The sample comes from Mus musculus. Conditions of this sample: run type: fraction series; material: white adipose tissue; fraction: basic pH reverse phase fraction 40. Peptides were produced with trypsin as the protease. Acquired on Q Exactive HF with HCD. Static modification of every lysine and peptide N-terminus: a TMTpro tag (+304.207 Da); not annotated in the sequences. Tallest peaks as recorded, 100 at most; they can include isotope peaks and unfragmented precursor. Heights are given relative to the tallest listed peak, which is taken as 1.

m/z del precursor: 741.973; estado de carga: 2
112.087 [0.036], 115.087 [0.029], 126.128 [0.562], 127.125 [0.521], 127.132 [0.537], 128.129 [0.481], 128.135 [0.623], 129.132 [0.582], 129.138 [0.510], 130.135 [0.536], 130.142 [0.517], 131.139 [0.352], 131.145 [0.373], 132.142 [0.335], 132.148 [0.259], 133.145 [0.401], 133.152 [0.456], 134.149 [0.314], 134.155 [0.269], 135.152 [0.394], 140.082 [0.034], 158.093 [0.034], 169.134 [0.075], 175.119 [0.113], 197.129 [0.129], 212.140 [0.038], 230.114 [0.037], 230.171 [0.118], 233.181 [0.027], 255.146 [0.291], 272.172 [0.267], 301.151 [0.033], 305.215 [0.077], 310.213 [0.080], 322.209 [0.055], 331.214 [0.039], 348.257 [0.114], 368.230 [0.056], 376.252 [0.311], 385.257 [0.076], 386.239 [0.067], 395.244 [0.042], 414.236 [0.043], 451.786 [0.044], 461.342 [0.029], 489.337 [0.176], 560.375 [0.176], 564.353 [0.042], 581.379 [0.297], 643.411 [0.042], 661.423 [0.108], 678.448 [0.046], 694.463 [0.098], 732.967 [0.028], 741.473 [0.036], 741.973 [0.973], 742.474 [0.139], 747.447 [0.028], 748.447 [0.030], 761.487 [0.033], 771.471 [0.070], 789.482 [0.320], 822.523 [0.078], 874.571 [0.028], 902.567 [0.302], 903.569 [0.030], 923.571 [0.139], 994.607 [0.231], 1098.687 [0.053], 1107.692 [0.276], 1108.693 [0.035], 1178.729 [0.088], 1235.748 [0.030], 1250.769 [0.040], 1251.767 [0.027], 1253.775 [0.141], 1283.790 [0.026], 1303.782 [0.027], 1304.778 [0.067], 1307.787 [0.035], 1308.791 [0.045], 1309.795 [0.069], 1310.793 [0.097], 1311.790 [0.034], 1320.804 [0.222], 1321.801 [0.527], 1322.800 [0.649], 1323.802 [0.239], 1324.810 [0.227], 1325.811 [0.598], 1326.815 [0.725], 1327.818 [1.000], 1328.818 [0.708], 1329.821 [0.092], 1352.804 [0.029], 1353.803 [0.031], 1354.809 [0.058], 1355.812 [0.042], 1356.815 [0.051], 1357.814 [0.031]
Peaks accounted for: 175.119: y1 | 272.172: y2 | 385.257: y3 | 581.379: y5 | 694.463: y6 | 822.523: y7 | 923.571: y8 | 994.607: y9 | 1107.692: y10 | 376.252: b1 | 489.337: b2 | 560.375: b3 | 661.423: b4 | 789.482: b5 | 902.567: b6 | 1098.687: b8 | 158.093: y1-17 | 255.146: y2-17 | 368.230: y3-17 | 564.353: y5-17 | 643.411: b4-18 | 771.471: b5-18 | 348.257: a1 | 461.342: a2 | 761.487: a5 | 874.571: a6 | 732.967: parent-18^2 | 741.973: parent^2 | 301.151: internal ATQ | 310.213: internal LPV | 414.236: internal LATQ | 112.087: immonium R-17 | 305.215: whole tag | 126.128: tag reporter | 127.125: tag reporter | 127.132: tag reporter | 128.129: tag reporter | 128.135: tag reporter | 129.132: tag reporter | 129.138: tag reporter | 130.135: tag reporter | 130.142: tag reporter | 131.139: tag reporter | 131.145: tag reporter | 132.142: tag reporter | 132.148: tag reporter | 133.145: tag reporter | 133.152: tag reporter | 134.149: tag reporter | 134.155: tag reporter | 135.152: tag reporter | 742.474: parent^2 M+1 | 903.569: b6 M+1 | 1108.693: y10 M+1
Top hit: ALATQLPVIPR
Estimated probability: 99%
Mods: only the fixed ones
Chemical formula: C62[13C]7H120N16[15N]2O17
Intensity explained: 66%
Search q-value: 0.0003
Species: Mus musculus
Neutral mass: 1481.931 Da
Order not fixed by the main ion series: P7-V8